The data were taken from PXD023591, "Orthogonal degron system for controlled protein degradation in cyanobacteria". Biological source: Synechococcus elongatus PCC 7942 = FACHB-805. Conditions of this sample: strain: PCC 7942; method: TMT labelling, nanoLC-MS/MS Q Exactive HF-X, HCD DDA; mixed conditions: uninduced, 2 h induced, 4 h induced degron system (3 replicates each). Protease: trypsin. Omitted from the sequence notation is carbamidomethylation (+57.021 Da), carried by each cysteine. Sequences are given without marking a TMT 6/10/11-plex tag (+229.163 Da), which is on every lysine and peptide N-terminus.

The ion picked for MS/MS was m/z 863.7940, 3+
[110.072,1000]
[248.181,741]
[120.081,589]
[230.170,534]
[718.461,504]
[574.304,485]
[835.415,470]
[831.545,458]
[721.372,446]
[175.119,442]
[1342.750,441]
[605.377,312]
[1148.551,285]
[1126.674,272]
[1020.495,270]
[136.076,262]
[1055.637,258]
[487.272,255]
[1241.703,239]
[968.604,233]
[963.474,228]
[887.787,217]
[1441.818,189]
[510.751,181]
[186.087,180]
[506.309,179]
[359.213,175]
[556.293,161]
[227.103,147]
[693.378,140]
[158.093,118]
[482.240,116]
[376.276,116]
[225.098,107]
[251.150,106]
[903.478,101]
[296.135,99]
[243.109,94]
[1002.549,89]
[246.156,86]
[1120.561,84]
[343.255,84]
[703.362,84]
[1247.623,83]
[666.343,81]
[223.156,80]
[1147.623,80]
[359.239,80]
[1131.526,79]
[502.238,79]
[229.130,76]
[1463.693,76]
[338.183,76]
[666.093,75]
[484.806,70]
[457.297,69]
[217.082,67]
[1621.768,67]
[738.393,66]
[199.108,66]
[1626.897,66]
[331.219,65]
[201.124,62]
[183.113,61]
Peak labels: y1 175.12; y2 246.16; y3 359.24; y4 506.31; y5 605.38; y6 718.46; y7 831.55; y8 968.60; y8^2 484.81; y9 1055.64; y10 1126.67; y11 1241.70; y12 1342.75; y13 1441.82; y15 1626.90; b1 359.21; b2 487.27; b3 574.30; b4 721.37; b5 835.42; b6 963.47; b7 1020.50; b8 1148.55; b9 1247.62; b11 1463.69; b13 1621.77; y1-NH3 158.09; y2-NH3 229.13; b3-H2O 556.29; b4-H2O 703.36; b8-NH3 1131.53; a1 331.22; a4 693.38; a8 1120.56; internal VT-H2O 183.11; internal QG 186.09; internal VT 201.12; internal TD 217.08; internal HL-CO 223.16; internal SH 225.10; internal NQ 243.11; internal HL 251.15; internal ASH 296.14; internal SHL 338.18; H immonium 110.07; F immonium 120.08; tag ion 230.17
ID: EQSFNQGQVTDASHLIVFLAR (confident)
Share of listed intensity explained: 80%; Precursor neutral mass: 2588.360 Da